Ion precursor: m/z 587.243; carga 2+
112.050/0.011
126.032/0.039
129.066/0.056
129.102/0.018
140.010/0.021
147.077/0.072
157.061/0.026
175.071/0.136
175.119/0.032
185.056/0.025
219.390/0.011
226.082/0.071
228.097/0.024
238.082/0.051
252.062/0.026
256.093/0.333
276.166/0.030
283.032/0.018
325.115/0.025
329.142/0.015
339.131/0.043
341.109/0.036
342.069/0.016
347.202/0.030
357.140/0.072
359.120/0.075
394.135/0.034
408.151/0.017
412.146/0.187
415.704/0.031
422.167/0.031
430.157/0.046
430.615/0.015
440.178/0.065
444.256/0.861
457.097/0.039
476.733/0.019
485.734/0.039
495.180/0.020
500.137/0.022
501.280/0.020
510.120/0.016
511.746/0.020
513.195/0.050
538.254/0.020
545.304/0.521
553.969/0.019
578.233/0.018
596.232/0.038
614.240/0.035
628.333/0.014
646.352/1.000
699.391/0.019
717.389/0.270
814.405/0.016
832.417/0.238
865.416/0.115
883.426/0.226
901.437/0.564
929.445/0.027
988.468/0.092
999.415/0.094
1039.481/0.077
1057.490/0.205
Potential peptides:
1) SSS[+79.9663]DATTPATR	0.99
Formula: C42H73N14O23P; Intensity explained: 66%; Backbone bonds with an ion: 9 of 10; Observed mass: 1172.471 Da; Residues whose order the peaks leave open: none
Peak assignments: y1 (175.12), y2 (276.17), y3 (347.20), y4 (444.26), y5 (545.30), y6 (646.35), y7 (717.39), y8 (832.42), y9 (999.42), b2 (175.07), b3 (342.07), b4 (457.10), y8-H2O (814.41), y9-H3PO4 (901.44), y10-H3PO4 (988.47), b2-H2O (157.06), b4-H3PO4 (359.12), b5-H3PO4 (430.16), b5-H2O (510.12), a2 (147.08), prec-H3PO4++ (538.25), prec-H2O++ (578.23), S[+79.9663]D internal (283.03)

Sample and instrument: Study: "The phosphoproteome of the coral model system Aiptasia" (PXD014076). organism=Exaiptasia diaphana. Sample conditions: material: whole anemones; extract: TiO2 phosphopeptide enrichment after high pH fractionation. Enzyme: trypsin. Peaks come from MaxQuant's processed lists, in which most multiply charged fragments are given as 1+.